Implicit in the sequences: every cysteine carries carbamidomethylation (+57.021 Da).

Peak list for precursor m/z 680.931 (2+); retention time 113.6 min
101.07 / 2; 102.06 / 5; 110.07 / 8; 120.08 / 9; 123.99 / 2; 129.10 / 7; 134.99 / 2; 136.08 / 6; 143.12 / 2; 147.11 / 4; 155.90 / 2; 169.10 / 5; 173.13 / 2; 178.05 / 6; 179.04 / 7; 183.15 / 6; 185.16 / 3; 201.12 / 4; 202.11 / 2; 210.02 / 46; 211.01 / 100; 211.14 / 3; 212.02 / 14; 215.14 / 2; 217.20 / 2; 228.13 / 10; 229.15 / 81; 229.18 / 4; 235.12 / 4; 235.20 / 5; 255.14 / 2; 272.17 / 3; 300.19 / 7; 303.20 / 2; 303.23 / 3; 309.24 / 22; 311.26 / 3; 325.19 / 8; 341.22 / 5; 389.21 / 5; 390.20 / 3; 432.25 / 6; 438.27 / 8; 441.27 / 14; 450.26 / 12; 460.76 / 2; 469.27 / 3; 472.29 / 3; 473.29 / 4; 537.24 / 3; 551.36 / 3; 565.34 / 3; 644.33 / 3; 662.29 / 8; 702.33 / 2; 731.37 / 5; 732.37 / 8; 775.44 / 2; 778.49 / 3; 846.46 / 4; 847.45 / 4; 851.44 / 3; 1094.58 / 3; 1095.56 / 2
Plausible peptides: {"LNLPINIIGLAPL": 0.99}
PTMs: none
Molecular formula: C65H113N15O16
Calculated mass: 1359.8490 Da
Cleavages seen: 7 of 12
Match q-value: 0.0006
Source protein: Cytosol aminopeptidase (LAP3, P28838)
Residues: 322-334
Observed mass: 1359.847 Da
Peptide ends: one end was not made by the enzyme
Residues whose order the peaks leave open: L1-N2, N6-I7, I8-L10, P12-L13
Labelled peaks: y2-H2O at 211.14, b2 at 228.13, y2 at 229.15, y3 at 300.19, int(NLP) at 325.19, b3 at 341.22, b4 at 438.27, b5 at 551.36, b7 at 778.49

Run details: The sample was prepared from Homo sapiens. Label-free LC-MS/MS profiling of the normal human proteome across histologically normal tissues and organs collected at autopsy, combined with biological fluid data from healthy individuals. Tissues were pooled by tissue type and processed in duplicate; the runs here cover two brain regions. Sample conditions: material: medulla oblongata; clinical group: normal. The proteins underwent trypsin digestion. Spectra were recorded on Q Exactive HF using HCD fragmentation.